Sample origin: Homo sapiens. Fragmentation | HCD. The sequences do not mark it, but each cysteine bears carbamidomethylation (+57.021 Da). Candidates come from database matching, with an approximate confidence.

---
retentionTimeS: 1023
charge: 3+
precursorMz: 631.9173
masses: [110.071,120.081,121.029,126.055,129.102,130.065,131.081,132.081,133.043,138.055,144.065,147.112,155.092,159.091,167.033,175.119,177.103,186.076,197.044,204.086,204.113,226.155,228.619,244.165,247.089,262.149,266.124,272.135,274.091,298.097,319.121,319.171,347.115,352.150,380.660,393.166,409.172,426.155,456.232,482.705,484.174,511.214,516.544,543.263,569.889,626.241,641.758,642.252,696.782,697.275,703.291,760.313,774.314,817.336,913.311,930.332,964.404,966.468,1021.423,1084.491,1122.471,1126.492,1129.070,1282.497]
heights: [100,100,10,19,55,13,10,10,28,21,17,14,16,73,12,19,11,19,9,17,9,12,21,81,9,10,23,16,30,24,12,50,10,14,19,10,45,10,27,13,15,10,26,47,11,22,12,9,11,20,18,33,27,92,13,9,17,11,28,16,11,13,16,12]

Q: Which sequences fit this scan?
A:
- WCHQCTGFGGCSHGSR (confidence 0.99)

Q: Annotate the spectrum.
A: {"110.071": "imm(H)", "120.081": "imm(F)", "817.336": "y8", "159.091": "imm(W)", "319.171": "y3", "543.263": "y5", "409.172": "y8++", "760.313": "y7", "1021.423": "y10", "133.043": "imm(C(cam))", "456.232": "y4", "774.314": "y14++", "516.544": "y14+++", "298.097": "int. CH", "266.124": "int. HQ", "626.241": "precursor-NH3+++", "228.619": "y4++", "697.275": "y13-NH3++", "380.660": "y7++", "175.119": "y1", "703.291": "y6", "964.404": "y9", "272.135": "y5++", "484.174": "b3", "352.150": "y6++", "482.705": "y9++", "913.311": "b7-NH3", "641.758": "y12++", "1282.497": "y12", "319.121": "a2", "1122.471": "y11", "569.889": "y15+++", "696.782": "y13-H2O++", "262.149": "y2", "347.115": "b2", "511.214": "y10++", "426.155": "int. CHQ", "930.332": "b7"}